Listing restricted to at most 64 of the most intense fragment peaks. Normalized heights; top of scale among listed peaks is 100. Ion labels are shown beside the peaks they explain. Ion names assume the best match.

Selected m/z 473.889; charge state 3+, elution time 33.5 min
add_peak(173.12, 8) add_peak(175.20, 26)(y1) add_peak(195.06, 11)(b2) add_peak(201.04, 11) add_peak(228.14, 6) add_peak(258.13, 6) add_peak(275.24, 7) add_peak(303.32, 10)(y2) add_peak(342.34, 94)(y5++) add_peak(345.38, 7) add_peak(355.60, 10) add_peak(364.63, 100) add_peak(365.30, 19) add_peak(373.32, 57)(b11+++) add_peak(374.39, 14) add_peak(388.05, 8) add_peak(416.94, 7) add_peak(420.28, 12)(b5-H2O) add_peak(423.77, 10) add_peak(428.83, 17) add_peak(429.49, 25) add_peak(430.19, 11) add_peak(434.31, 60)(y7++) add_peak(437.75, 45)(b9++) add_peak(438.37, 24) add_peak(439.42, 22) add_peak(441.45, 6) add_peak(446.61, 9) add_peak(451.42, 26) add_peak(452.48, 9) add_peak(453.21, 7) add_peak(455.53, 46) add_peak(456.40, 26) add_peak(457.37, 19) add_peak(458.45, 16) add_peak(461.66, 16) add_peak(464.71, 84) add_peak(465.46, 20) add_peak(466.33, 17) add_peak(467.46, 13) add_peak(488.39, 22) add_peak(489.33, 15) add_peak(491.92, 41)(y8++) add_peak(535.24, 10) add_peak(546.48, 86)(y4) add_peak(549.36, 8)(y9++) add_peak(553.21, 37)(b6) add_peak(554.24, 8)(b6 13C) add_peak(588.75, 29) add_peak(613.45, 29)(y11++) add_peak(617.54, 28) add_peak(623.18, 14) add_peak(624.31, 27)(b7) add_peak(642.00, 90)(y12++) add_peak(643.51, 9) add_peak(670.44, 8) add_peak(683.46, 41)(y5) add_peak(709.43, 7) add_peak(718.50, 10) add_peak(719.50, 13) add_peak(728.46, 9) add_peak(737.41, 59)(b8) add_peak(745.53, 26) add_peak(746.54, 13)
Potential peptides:
1. HGGADDALHGWQR (prob. 0.99)
Monoisotopic mass: 1418.6440 Da
Bond coverage: 10 of 12
Precursor neutral mass: 1418.645 Da
Order taken from the database: G3-A4, G10-W11

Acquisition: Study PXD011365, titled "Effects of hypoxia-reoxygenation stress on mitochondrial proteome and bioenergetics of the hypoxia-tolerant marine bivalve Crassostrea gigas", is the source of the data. Organism: Magallana gigas. Sample details: material: gill mitochondria. Proteins were cut into peptides with trypsin. Fragment ions were generated by CID. Fragment m/z values are accurate only to about 0.5.